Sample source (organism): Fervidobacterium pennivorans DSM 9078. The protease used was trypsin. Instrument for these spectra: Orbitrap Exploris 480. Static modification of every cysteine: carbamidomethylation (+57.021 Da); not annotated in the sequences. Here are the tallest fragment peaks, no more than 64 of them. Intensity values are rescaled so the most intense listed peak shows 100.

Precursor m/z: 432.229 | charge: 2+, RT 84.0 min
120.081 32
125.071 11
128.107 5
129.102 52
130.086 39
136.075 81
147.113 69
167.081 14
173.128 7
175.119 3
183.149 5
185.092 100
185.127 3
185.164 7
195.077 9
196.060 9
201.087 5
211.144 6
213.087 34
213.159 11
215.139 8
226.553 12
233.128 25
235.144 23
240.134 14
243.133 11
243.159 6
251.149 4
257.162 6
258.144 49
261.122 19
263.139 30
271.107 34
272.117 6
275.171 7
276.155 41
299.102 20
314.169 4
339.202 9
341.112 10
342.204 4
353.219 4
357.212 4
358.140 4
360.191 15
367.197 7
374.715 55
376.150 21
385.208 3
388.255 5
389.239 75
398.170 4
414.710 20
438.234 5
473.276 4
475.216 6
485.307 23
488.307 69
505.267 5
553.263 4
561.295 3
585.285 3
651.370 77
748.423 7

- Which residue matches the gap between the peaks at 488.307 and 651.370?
  Difference 163.063, in line with tyrosine (Y) (residue mass 163.063).

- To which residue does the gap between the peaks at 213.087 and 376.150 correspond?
  The residue mass of tyrosine (Y) is 163.063, which matches the gap of 163.063.

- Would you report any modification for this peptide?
  No, none.

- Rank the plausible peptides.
  DPYVLEK
Confidence in the match: 99%

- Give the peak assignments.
  147.113 → y1
276.155 → y2
389.239 → y3
488.307 → y4
651.370 → y5
748.423 → y6
374.715 → y6^2
213.087 → b2
376.150 → b3
475.216 → b4
129.102 → y1-18
130.086 → y1-17
258.144 → y2-18
195.077 → b2-18
358.140 → b3-18
185.092 → a2
185.164 → internal VL-28
213.159 → internal VL
215.139 → internal LE-28
233.128 → internal PY-28
235.144 → internal YV-28
243.133 → internal LE
261.122 → internal PY
263.139 → internal YV
342.204 → internal VLE
360.191 → internal PYV
473.276 → internal PYVL
505.267 → internal YVLE
136.075 → immonium Y

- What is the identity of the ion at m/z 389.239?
  m/z 389.239 is labelled y3, which refers to the last 3 residues (LEK), charge 1+.

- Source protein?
  2-oxoacid:ferredoxin oxidoreductase, alpha subunit (Ferpe_0349, H9UAE7), residues 216 to 222.